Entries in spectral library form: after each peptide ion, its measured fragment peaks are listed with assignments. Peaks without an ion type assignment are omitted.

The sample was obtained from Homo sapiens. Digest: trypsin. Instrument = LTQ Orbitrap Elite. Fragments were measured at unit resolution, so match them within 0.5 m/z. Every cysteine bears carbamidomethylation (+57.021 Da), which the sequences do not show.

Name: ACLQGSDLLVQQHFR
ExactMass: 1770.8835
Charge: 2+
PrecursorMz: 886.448
mz_values: [322.2, 459.1, 460.1, 569.3, 570.4, 587.3, 599.3, 622.3, 714.5, 715.4, 732.5, 814.6, 815.6, 877.5, 927.5, 928.6, 940.6, 1039.7, 1040.7, 1155.6, 1299.8, 1541.1]
intensity_values: [16, 55, 21, 17, 24, 20, 16, 38, 29, 75, 15, 93, 58, 28, 68, 20, 18, 25, 100, 23, 93, 16]
label: ["y2", "y3", "y3 M+1", "y4-H2O", "y4-NH3", "y4", "b6-H2O", "y10++", "y12++ or b7-H2O", "y5", "b7", "y6", "y6 M+1", "p-H2O++", "y7", "y7 M+1", "b9-H2O", "b10-H2O", "y8", "y9", "y11", "y13"]
Posterior probability: 99%